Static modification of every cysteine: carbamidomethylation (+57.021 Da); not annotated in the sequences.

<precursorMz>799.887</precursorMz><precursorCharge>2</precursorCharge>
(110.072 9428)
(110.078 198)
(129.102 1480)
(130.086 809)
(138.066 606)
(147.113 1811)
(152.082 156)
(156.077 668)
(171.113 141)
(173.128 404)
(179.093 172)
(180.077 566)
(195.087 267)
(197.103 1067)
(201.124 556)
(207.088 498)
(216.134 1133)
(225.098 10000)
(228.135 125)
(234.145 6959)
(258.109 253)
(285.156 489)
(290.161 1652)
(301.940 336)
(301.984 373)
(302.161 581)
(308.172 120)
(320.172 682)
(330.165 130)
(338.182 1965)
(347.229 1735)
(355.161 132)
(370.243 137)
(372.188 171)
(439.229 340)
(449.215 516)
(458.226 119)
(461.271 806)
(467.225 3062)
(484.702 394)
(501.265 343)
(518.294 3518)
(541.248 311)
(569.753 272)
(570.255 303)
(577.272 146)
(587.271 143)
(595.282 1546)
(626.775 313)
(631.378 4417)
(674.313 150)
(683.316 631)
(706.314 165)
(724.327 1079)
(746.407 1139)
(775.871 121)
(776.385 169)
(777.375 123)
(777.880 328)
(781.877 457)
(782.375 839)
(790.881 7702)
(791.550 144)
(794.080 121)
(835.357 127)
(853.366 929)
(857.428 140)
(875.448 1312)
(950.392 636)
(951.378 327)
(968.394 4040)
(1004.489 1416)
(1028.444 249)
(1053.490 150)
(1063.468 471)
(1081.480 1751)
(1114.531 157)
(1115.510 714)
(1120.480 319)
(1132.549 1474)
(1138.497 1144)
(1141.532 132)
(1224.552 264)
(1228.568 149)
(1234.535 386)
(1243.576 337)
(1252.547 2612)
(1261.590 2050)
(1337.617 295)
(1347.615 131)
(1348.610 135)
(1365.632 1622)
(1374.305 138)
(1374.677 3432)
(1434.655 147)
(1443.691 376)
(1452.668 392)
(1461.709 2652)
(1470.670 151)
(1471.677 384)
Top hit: HSLEQEEDIGNISK, probability 99%
Modifications: none
Monoisotopic mass: 1597.7584 Da
Backbone bonds with an ion: 13 of 13
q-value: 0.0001
Measured neutral mass: 1597.759 Da
Residues the ladder does not order: none
Interpreted peaks: Imm-H (110.072); y1-H2O (129.102); y1-NH3 (130.086); y1 (147.113); int. IG (171.113); int. SL-CO (173.128); a2 (197.103); int. SL (201.124); b2-H2O (207.088); y2-H2O (216.134); b2 (225.098); int. NI (228.135); y2 (234.145); int. EQ (258.109); int. IGN (285.156); b3-H2O (320.172); int. SLE (330.165); b3 (338.182); y3 (347.229); int. GNIS (372.188); a4 (439.229); b4-H2O (449.215); int. SLEQ (458.226); y4 (461.271); b4 (467.225); b8^2 (484.702); y5-NH3 (501.265); y5 (518.294); b9^2 (541.248); b10^2 (569.753); b10^2 iso1 (570.255); b5-H2O (577.272); b5 (595.282); b11^2 (626.775); y6 (631.378); b12-H2O^2 (674.313); b12^2 (683.316); b6-H2O (706.314); b6 (724.327); y7 (746.407); p-H2O^2 (790.881); b7-H2O (835.357); b7 (853.366); y8-H2O (857.428); y8 (875.448); b8-H2O (950.392); b8-NH3 (951.378); b8 (968.394); y9 (1004.489); a9 (1053.490); b9-H2O (1063.468); b9 (1081.480); y10-H2O (1114.531); b10-H2O (1120.480); y10 (1132.549); b10 (1138.497); a11 (1224.552); b11-H2O (1234.535); y11-H2O (1243.576); b11 (1252.547); y11 (1261.590); b12-H2O (1347.615); b12-NH3 (1348.610); b12 (1365.632); y12 (1374.677); b13-H2O (1434.655); y13-H2O (1443.691); b13 (1452.668); y13 (1461.709)

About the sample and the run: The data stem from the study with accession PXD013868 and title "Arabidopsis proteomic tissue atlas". In terms of species, the sample is from Arabidopsis thaliana. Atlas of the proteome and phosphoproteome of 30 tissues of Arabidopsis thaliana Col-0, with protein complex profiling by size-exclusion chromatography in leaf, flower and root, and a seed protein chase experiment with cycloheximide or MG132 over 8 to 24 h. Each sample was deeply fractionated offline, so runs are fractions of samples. Sample conditions: strain: Columbia-0; genotype: wild type. Protease: trypsin. Spectra were acquired by HCD fragmentation; the instrument was Q Exactive HF.